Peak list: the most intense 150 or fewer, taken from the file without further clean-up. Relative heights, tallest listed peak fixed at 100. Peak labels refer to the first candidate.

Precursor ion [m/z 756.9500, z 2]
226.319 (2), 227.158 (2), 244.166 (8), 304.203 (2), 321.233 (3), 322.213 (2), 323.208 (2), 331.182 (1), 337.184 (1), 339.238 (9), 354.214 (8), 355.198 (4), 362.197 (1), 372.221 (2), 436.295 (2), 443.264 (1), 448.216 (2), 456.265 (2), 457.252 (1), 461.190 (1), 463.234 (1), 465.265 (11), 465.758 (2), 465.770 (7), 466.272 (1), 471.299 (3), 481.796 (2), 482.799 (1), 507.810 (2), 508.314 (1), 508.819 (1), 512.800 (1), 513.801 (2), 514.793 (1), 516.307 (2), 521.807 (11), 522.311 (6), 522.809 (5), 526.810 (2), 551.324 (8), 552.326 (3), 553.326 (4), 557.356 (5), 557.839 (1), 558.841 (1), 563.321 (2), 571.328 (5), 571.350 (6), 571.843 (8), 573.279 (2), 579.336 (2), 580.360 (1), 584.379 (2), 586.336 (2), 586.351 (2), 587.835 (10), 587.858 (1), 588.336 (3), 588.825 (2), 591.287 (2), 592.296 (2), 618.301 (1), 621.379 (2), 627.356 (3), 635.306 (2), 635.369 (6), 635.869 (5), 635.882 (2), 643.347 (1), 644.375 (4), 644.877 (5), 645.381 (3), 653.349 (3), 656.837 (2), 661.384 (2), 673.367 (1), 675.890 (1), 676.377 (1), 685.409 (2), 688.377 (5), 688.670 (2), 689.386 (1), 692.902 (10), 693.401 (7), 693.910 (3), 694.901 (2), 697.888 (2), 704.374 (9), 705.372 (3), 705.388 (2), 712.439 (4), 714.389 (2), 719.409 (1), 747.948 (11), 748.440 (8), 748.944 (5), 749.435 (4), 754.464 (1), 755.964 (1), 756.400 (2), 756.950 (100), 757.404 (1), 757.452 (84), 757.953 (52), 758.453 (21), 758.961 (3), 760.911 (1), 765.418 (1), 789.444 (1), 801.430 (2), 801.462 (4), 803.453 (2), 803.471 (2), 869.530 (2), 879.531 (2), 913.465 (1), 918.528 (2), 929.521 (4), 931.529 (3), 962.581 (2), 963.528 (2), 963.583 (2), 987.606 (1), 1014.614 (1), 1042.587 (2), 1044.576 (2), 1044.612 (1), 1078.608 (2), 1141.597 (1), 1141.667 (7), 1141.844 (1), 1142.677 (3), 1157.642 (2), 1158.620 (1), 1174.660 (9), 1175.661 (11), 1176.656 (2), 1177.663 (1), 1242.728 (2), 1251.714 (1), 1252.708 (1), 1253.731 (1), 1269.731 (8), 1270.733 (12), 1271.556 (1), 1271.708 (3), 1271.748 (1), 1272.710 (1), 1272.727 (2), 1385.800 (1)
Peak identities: 244.166 (y2 +PK) | 372.221 (y3 +Q) | 471.299 (y4 +V) | 584.379 (y5 +I) | 712.439 (y6 +Q) | 962.581 (y8 +HI) | 481.796 (y8++) | 1174.660 (y10 +PD) | 587.835 (y10++) | 644.375 (y11++ +L) | 692.902 (y12++ +P) | 339.238 (b3 +KPL) | 436.295 (b4 +P) | 551.324 (b5 +D) | 688.377 (b6 +H) | 801.462 (b7 +I) | 929.521 (b8 +Q) | 465.265 (b8++) | 521.807 (b9++ +I) | 1141.667 (b10 +V) | 571.350 (b10++) | 1269.731 (b11 +Q) | 635.369 (b11++) | 354.214 (y3-H2O) | 355.198 (y3-NH3) | 1157.642 (y10-NH3) | 1270.733 (y11-NH3) | 321.233 (b3-H2O) | 322.213 (b3-NH3) | 456.265 (b8-H2O++) | 512.800 (b9-H2O++) | 1251.714 (b11-H2O) | 747.948 (prec-H2O++) | 748.440 (prec-NH3++) | 756.950 (prec++) | 463.234 (internal-LPDH) | 591.287 (internal-PDHIQ) | 673.367 (internal-PLPDHI) | 704.374 (internal-PDHIQI) | 465.770 (b8++ isotope) | 466.272 (b8++ 2nd isotope) | 522.311 (b9++ isotope) | 522.809 (b9++ 2nd isotope) | 552.326 (b5 isotope) | 588.336 (y10++ isotope) | 635.869 (b11++ isotope) | 644.877 (y11++ isotope) | 645.381 (y11++ 2nd isotope) | 689.386 (b6 isotope) | 693.401 (y12++ isotope) | 705.372 (internal-PDHIQI isotope) | 748.944 (prec-NH3++ isotope) | 757.452 (prec++ isotope) | 757.953 (prec++ 2nd isotope) | 758.453 (prec++ 3rd isotope) | 963.583 (y8 isotope) | 1142.677 (b10 isotope) | 1175.661 (y10 isotope) | 1176.656 (y10 2nd isotope) | 1177.663 (y10 3rd isotope) | 1252.708 (b11-H2O isotope)
Suggested sequence: KPLPDHIQIVQPK
How sure: 99%
Chemical formula: C70H117N19O18
Calculated mass: 1511.8824 Da
Error: +2.0 ppm
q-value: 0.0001
Residues whose order the peaks leave open: P12-K13

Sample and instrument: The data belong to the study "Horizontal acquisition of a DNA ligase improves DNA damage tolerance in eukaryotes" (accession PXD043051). The sample analysed here came from Adineta vaga. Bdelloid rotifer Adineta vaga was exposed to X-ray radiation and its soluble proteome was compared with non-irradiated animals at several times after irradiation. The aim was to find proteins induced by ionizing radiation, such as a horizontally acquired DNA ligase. The sample: material: whole animal soluble protein extract. The peptides come from proteins digested with trypsin. Instrument = timsTOF Pro.